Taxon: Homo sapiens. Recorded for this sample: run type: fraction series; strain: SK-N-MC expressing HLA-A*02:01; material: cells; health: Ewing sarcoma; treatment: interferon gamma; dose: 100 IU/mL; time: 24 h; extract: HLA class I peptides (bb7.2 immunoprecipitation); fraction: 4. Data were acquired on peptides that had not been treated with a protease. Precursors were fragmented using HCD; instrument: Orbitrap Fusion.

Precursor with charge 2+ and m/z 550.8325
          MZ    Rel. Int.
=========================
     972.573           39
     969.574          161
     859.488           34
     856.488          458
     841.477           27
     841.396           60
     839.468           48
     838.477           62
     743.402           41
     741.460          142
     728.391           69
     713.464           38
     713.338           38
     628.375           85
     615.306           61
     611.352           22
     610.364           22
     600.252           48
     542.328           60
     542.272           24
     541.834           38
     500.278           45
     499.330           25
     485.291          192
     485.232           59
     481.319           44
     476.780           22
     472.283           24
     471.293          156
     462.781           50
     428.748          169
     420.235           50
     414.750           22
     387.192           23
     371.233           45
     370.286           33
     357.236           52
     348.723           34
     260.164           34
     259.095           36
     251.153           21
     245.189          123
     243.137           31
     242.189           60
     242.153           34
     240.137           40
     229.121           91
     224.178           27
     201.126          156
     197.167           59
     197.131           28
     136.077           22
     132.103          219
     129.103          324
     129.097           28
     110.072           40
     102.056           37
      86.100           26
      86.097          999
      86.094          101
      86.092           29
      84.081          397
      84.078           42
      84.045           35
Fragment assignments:
86.10: imm. L/I
856.49: b7
84.08: imm. K-NH3
132.10: y1
485.29: b8 2+
428.75: b7 2+
969.57: b8
201.13: int ID-CO
741.46: b6
245.19: y2
229.12: int ID
628.38: b5
838.48: b7-H2O
542.33: precursor-NH3 2+
242.19: b2
420.24: b7-NH3 2+
839.47: b7-NH3
371.23: b6 2+
500.28: int LKEE
481.32: b4-H2O
972.57: y8
713.46: a6
541.83: precursor-H2O 2+
102.06: imm. E
259.10: int EE
84.05: imm. E-H2O
859.49: y7
370.29: b3
243.14: int EI
841.48: y7-H2O
224.18: b2-H2O
499.33: b4
387.19: int KEE
476.78: b8-NH3 2+
610.36: b5-H2O
611.35: b5-NH3
Match: KLKEEIDLL (confidence 99%)
Modifications: none
Molecular formula: C50H89N11O16
Monoisotopic mass: 1099.6489 Da
Species: Homo sapiens
Neutral mass: 1099.650 Da
Order not shown by the fragments: none